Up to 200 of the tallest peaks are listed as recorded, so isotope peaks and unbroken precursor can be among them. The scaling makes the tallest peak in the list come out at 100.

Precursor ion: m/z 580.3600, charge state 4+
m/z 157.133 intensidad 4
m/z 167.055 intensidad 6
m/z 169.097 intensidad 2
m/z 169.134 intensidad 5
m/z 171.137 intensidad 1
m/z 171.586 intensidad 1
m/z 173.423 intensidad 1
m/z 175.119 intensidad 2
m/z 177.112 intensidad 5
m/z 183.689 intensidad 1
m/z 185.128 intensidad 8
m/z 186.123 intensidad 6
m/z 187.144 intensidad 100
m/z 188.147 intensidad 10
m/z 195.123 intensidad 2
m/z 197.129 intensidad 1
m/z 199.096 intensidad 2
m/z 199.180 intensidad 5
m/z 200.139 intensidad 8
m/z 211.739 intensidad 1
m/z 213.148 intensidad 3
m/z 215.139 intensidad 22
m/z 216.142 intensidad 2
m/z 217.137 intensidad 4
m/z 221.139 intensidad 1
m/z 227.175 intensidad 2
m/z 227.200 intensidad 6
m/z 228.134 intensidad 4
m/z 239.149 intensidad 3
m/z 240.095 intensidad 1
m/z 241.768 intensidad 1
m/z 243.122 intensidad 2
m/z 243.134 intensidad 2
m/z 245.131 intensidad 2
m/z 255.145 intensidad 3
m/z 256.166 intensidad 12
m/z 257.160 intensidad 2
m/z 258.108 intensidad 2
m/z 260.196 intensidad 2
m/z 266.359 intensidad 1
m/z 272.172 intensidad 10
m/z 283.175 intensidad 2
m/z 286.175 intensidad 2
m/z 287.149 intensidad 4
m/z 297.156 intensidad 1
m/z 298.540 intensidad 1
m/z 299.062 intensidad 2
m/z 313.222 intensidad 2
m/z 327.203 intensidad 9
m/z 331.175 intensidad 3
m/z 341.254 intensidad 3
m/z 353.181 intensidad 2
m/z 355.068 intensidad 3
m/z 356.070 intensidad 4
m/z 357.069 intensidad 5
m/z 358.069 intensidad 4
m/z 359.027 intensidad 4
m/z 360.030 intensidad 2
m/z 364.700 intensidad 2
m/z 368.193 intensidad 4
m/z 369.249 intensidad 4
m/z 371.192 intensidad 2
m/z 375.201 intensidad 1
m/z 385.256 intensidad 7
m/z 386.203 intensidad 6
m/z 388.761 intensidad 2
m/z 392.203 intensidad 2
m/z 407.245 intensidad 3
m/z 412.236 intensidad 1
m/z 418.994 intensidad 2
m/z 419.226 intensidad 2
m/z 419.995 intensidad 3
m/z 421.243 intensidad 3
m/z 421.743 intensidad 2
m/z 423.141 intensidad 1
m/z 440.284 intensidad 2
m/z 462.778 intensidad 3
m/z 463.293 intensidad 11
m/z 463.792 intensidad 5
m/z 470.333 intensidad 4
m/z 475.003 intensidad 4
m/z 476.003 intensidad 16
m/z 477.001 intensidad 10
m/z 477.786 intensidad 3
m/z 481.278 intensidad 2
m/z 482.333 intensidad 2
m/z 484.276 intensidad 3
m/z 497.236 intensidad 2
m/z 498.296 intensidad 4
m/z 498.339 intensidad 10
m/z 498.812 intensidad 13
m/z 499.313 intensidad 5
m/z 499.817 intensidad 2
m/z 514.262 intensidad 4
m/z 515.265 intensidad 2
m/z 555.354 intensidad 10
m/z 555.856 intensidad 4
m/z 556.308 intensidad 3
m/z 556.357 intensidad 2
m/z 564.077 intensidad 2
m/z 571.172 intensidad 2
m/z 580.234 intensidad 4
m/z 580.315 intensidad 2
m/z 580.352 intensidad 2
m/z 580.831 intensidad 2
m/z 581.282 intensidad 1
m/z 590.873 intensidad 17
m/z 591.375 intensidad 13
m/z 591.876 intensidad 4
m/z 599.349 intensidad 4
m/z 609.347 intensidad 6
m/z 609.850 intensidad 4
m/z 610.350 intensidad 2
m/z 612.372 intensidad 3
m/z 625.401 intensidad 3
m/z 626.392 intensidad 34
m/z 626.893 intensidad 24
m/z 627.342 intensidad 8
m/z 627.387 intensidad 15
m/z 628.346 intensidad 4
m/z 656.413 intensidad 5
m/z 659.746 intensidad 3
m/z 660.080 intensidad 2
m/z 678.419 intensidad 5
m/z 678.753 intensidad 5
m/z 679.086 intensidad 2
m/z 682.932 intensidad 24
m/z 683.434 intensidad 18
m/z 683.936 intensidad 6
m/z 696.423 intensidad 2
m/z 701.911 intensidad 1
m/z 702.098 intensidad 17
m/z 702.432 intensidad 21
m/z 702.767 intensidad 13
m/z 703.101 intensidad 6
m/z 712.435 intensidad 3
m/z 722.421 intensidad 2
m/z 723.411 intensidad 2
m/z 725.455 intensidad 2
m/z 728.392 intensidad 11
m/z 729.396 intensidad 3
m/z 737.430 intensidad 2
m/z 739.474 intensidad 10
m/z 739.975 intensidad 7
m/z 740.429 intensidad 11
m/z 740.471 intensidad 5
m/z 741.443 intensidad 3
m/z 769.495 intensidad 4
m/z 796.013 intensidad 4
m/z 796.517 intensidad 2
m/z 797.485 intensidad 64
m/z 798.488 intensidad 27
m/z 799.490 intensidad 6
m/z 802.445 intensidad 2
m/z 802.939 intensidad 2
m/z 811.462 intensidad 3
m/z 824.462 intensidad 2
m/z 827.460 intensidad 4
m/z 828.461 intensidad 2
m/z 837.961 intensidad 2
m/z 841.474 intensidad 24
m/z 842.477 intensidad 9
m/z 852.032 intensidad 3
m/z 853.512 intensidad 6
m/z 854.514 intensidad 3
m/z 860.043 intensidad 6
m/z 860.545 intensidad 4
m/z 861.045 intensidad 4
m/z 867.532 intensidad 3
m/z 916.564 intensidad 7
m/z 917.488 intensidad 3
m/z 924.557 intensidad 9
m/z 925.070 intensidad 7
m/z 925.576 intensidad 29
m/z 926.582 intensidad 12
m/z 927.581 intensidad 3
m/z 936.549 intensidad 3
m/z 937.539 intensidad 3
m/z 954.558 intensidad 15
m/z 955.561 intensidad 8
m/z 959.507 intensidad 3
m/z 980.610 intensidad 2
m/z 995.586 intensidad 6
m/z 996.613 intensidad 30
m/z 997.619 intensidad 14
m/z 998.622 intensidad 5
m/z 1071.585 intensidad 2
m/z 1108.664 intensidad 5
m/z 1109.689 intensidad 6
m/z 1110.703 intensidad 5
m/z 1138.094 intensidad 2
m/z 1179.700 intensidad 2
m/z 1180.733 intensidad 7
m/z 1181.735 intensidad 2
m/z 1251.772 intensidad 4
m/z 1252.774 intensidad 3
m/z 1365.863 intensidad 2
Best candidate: TIAGKEQLLIAAIAKGLEIIPR
ID confidence: almost certain, 99%
Chemical formula: C106H188N28O29; Calculated monoisotopic mass: 2317.4097 Da; Matched intensity: 71%; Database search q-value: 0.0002; From protein: T-complex protein 1 subunit eta (CCT7, Q9VHL2); Protein positions: 425-446; Protein's organism: Drosophila melanogaster; Observed mass: 2317.411 Da; Residues the ladder does not order: T1-I2, G4-K5, G16-E18
Ion assignments: 157.133 is IA-28 internal; 175.119 is y1; 185.128 is IA internal; 186.123 is GK internal; 187.144 is a2; 188.147 is a2 M+1; 197.129 is b2-18; 199.180 is LL-28 internal; 200.139 is AK internal; 215.139 is b2; 216.142 is b2 M+1; 227.175 is LL internal; 243.134 is LE internal; 255.145 is y2-17; 256.166 is IAA internal; 257.160 is AGK internal; 258.108 is EQ internal; 272.172 is y2; 286.175 is b3; 313.222 is IAK internal; 327.203 is AAIA internal; 353.181 is EQL-18 internal; 364.700 is b7^2; 368.193 is KEQ-18 internal; 369.249 is LIAA internal; 371.192 is EQL internal; 385.256 is y3; 386.203 is KEQ internal; 412.236 is b8-18^2; 421.243 is b8^2; 421.743 is b8^2 M+1; 463.293 is y8^2; 463.792 is y8^2 M+1; 477.786 is b9^2; 484.276 is EQLL internal; 498.339 is y4; 498.812 is y9^2; 499.313 is y9^2 M+1; 499.817 is y9^2 M+2; 555.354 is y10^2; 555.856 is y10^2 M+1; 556.357 is y10^2 M+2; 590.873 is y11^2; 591.375 is y11^2 M+1; 591.876 is y11^2 M+2; 626.392 is y12^2; 626.893 is y12^2 M+1; 678.419 is y19^3; 678.753 is y19^3 M+1; 679.086 is y19^3 M+2; 682.932 is y13^2; 683.434 is y13^2 M+1; 683.936 is y13^2 M+2; 702.098 is y20^3; 702.432 is y20^3 M+1; 702.767 is y20^3 M+2; 703.101 is y20^3 M+3; 728.392 is b7; 729.396 is b7 M+1; 739.474 is y14^2; 739.975 is y14^2 M+1; 740.471 is y14^2 M+2; 796.013 is y15^2; 796.517 is y15^2 M+1; 797.485 is y7; 798.488 is y7 M+1; 799.490 is y7 M+2; 841.474 is b8; 842.477 is b8 M+1; 860.043 is y16^2; 860.545 is y16^2 M+1; 861.045 is y16^2 M+2; 924.557 is y17^2; 925.576 is y8; 926.582 is y8 M+1; 927.581 is y8 M+2; 936.549 is b9-18; 937.539 is b9-17; 954.558 is b9; 955.561 is b9 M+1; 996.613 is y9; 997.619 is y9 M+1; 998.622 is y9 M+2; 1109.689 is y10; 1180.733 is y11; 1181.735 is y11 M+1; 1251.772 is y12; 1252.774 is y12 M+1

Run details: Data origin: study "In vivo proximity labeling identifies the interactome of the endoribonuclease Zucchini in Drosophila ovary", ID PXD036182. Biological source: Drosophila melanogaster. Proteolytic enzyme: trypsin. Acquisition: HCD on Orbitrap Eclipse.